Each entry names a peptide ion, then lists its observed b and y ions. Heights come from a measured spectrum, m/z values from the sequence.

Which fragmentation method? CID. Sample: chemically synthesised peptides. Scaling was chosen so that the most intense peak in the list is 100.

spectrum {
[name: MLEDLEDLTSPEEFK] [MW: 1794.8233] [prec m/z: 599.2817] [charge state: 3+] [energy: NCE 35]
#m/z  相対強度  帰属
212.116  1  y3++
245.132  28  b2
294.181  14  y2
325.163  3  y5++
368.679  2  y6++
374.174  8  b3
419.203  4  y7++
423.224  3  y3
475.745  2  y8++
489.201  6  b4
533.259  4  y9++
602.285  3  b5
649.319  12  y5
654.322  2  y11++
711.835  9  y12++
731.328  10  b6
736.351  13  y6
776.357  100  y13++
832.899  33  y14++
837.399  16  y7
846.355  32  b7
950.483  1  y8
959.439  7  b8
1060.487  2  b9
1065.510  2  y9
1147.519  1  b10
1194.552  1  y10
1244.572  1  b11
1307.637  1  y11
1502.657  1  b13
}

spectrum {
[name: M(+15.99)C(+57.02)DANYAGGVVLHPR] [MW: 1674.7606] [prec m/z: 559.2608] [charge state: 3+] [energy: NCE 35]
#m/z  相対強度  帰属
175.119  5  y1
205.119  5  y3++
261.661  8  y4++
272.172  38  y2
308.073  14  b2
311.195  23  y5++
360.729  7  y6++
389.240  15  y7++
409.231  68  y3
417.751  31  y8++
423.100  8  b3
453.269  20  y9++
494.137  6  b4
522.315  72  y4
534.801  16  y10++
591.823  22  y11++
608.180  22  b5
621.383  100  y5
627.341  56  y12++
684.855  63  y13++
702.805  28  b13++
720.452  11  y6
751.332  2  b14++
764.870  29  y14++
771.244  30  b6
777.473  9  y7
834.494  44  y8
842.281  9  b7
899.302  3  b8
905.532  7  y9
956.324  32  b9
1055.392  16  b10
1068.595  1  y10
1154.460  5  b11
1267.545  2  b12
}

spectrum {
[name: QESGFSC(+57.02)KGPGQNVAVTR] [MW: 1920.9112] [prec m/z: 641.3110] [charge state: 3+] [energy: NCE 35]
#m/z  相対強度  帰属
258.108  6  b2
276.167  4  y2
330.195  1  y6++
345.140  2  b3
375.235  6  y3
394.225  1  y7++
402.162  1  b4
446.272  42  y4
462.698  1  b8++
471.262  10  y9++
491.208  2  b9++
499.773  13  y10++
539.735  1  b10++
545.341  10  y5
549.230  2  b5
563.820  14  y11++
568.245  3  b11++
632.275  8  b12++
643.835  1  y12++
659.383  15  y6
687.351  100  y13++
689.296  1  b13++
738.830  2  b14++
760.886  17  y14++
787.442  4  y7
789.396  21  y15++
796.293  2  b7
823.883  7  b16++
832.912  77  y16++
844.464  4  y8
874.407  1  b17++
897.434  3  y17++
924.388  1  b8
941.516  5  y9
981.409  1  b9
998.538  9  y10
1126.633  1  y11
1135.484  1  b11
1263.542  1  b12
}

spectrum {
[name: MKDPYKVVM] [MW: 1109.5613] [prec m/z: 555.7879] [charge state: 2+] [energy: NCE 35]
#m/z  相対強度  帰属
249.127  13  y2
260.143  32  b2
318.147  1  b5++
320.180  1  y5++
348.195  2  y3
368.707  1  y6++
375.170  60  b3
382.194  1  b6++
426.220  2  y7++
431.728  10  b7++
472.222  12  b4
476.290  4  y4
481.262  100  b8++
490.268  18  y8++
635.286  5  b5
639.353  3  y5
736.406  84  y6
763.381  15  b6
851.433  64  y7
862.449  23  b7
961.518  31  b8
979.528  4  y8
}

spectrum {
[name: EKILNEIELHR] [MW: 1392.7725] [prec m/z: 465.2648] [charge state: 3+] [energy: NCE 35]
#m/z  相対強度  帰属
156.593  1  y2++
175.119  13  y1
186.118  1  b3++
213.135  11  y3++
258.145  2  b2
277.656  9  y4++
312.178  16  y2
334.198  33  y5++
364.203  2  b6++
371.229  4  b3
398.719  7  y6++
420.745  6  b7++
425.262  32  y3
455.741  30  y7++
484.313  7  b4
485.266  4  b8++
512.283  20  y8++
554.305  100  y4
568.825  79  y9++
598.356  1  b5
610.338  3  b10++
632.872  7  y10++
667.389  13  y5
727.398  13  b6
796.431  2  y6
840.483  2  b7
910.474  1  y7
969.525  2  b8
1082.609  1  b9
}

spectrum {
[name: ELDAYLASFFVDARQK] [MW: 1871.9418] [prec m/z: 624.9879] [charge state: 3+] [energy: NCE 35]
#m/z  相対強度  帰属
216.140  1  y3++
243.134  1  b2
251.658  1  y4++
275.171  1  y2
309.172  1  y5++
358.161  1  b3
429.198  1  b4
431.272  1  y3
432.240  1  y7++
502.310  1  y4
505.775  2  y8++
549.291  10  y9++
584.809  34  y10++
592.261  1  b5
641.351  100  y11++
705.345  1  b6
716.405  1  y6
722.883  91  y12++
758.401  16  y13++
776.383  1  b7
815.915  26  y14++
863.415  1  b8
863.473  1  y7
863.925  1  b15++
872.457  1  y15++
1010.483  1  b9
1010.542  1  y8
1371.647  1  b12
}

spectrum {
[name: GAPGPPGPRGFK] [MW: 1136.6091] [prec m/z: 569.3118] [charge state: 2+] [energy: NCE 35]
#m/z  相対強度  帰属
226.119  1  b3
283.140  1  b4
294.181  1  y2
331.193  1  y6++
351.203  1  y3
380.193  1  b5
394.214  1  b9++
422.725  1  b10++
428.245  18  y8++
456.756  3  y9++
477.246  1  b6
496.259  3  b11++
505.283  100  y10++
534.267  1  b7
604.357  1  y5
631.320  1  b8
661.378  2  y6
758.431  4  y7
787.421  1  b9
844.442  1  b10
855.484  4  y8
912.505  3  y9
991.511  1  b11
1009.558  1  y10
}

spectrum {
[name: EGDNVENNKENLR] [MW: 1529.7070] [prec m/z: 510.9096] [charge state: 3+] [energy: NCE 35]
#m/z  相対強度  帰属
175.119  2  y1
187.071  1  b2
201.627  1  y3++
266.148  1  y4++
288.203  3  y2
302.098  1  b3
330.195  5  y5++
387.217  15  y6++
402.246  13  y3
416.141  1  b4
444.238  46  y7++
500.720  100  b9++
508.760  3  y8++
515.210  1  b5
531.289  20  y4
558.294  42  y9++
615.315  8  y10++
644.252  1  b6
659.383  1  y5
672.829  2  y11++
701.339  1  y12++
773.426  2  y6
872.338  1  b8
887.469  1  y7
}

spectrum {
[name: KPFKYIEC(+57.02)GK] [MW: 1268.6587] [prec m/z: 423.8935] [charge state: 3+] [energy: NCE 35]
#m/z  相対強度  帰属
147.113  3  y1
182.586  1  y3++
187.115  1  b3++
204.134  6  y2
226.155  12  b2
247.107  1  y4++
251.163  2  b4++
303.649  14  y5++
332.694  10  b5++
364.165  36  y3
373.223  22  b3
385.181  50  y6++
389.237  22  b6++
449.229  20  y7++
493.208  100  y4
501.318  29  b4
522.763  66  y8++
533.773  3  b8++
562.284  61  b9++
606.292  63  y5
664.382  6  b5
769.355  53  y6
777.466  1  b6
897.450  18  y7
906.508  1  b7
1044.518  2  y8
}

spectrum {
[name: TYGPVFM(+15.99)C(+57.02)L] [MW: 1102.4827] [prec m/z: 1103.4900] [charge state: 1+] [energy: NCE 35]
#m/z  相対強度  帰属
419.193  1  b4
439.168  7  y3
518.261  1  b5
586.236  18  y4
665.329  6  b6
685.305  1  y5
782.358  29  y6
812.365  9  b7
839.379  100  y7
972.395  10  b8
1002.442  2  y8
}

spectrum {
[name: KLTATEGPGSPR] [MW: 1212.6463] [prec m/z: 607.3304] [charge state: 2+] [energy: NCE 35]
#m/z  相対強度  帰属
175.119  1  y1
242.186  11  b2
272.172  11  y2
285.653  1  y6++
343.234  5  b3
350.175  1  y7++
351.195  1  b7++
359.204  5  y3
400.698  1  y8++
414.271  7  b4
416.225  2  y4
428.232  1  b9++
436.217  2  y9++
486.741  2  y10++
513.278  24  y5
515.319  5  b5
520.275  1  b11++
543.283  4  y11++
570.299  76  y6
644.361  18  b6
699.342  32  y7
701.383  8  b7
798.436  1  b8
800.390  49  y8
855.457  3  b9
871.427  36  y9
942.489  12  b10
972.474  100  y10
1039.542  1  b11
1085.559  43  y11
}

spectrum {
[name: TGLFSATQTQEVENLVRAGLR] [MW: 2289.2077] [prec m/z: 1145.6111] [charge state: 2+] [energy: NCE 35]
#m/z  相対強度  帰属
345.224  5  y3
416.262  30  y4
419.229  3  b4
506.261  3  b5
563.838  5  y10++
572.363  10  y5
577.298  5  b6
628.359  9  y11++
671.431  6  y6
678.346  6  b7
692.389  9  y12++
742.913  45  y13++
784.515  11  y7
806.404  16  b8
806.942  16  y14++
857.466  30  y15++
898.558  100  y8
907.452  6  b9
936.500  31  y17++
937.984  9  b17++
973.503  6  b18++
1002.013  17  b19++
1010.035  18  y18++
1027.601  13  y9
1035.510  5  b10
1058.555  8  b20++
1066.577  48  y19++
1126.669  58  y10
1164.553  9  b11
1255.712  9  y11
1263.622  6  b12
1383.770  8  y12
1392.664  13  b13
1484.818  7  y13
1506.707  4  b14
1612.877  4  y14
1619.791  7  b15
1713.924  4  y15
1718.859  2  b16
1784.961  1  y16
1871.993  1  y17
1874.961  18  b17
1945.998  4  b18
}

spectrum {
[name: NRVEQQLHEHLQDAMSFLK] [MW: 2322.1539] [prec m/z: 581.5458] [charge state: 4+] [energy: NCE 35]
#m/z  相対強度  帰属
204.136  1  y3++
250.135  2  b4++
260.197  6  y2
271.151  3  b2
313.173  1  y5++
314.164  6  b5++
335.846  1  b8+++
370.220  5  b3
378.193  8  b6++
397.206  1  y10+++
406.205  1  y7++
407.265  5  y3
424.546  2  b10+++
434.735  3  b7++
440.220  1  y11+++
462.241  15  b11+++
470.234  5  y8++
485.906  6  y12+++
494.297  21  y4
499.262  29  b4
503.265  12  b8++
504.927  69  b12+++
523.601  6  y13+++
526.776  17  y9++
543.269  100  b13+++
566.287  5  y14+++
566.948  46  b14+++
595.305  3  y10++
610.629  4  b15+++
625.338  24  y5
627.321  23  b5
636.316  91  b10++
639.639  7  b16+++
651.988  2  y16+++
659.827  4  y11++
685.011  8  y17+++
688.662  4  b17+++
692.858  41  b11++
696.375  20  y6
726.357  3  b18+++
728.356  45  y12++
755.379  14  b6
784.898  23  y13++
811.402  55  y7
814.400  13  b13++
848.927  3  y14++
849.919  17  b14++
868.464  8  b7
915.439  5  b15++
939.460  8  y8
958.955  6  b16++
977.478  1  y16++
1005.522  2  b8
1027.012  1  y17++
1032.489  8  b17++
1052.544  2  y9
1105.063  1  y18++
1134.565  3  b9
1189.603  3  y10
1271.624  1  b10
1318.646  1  y11
1455.705  1  y12
}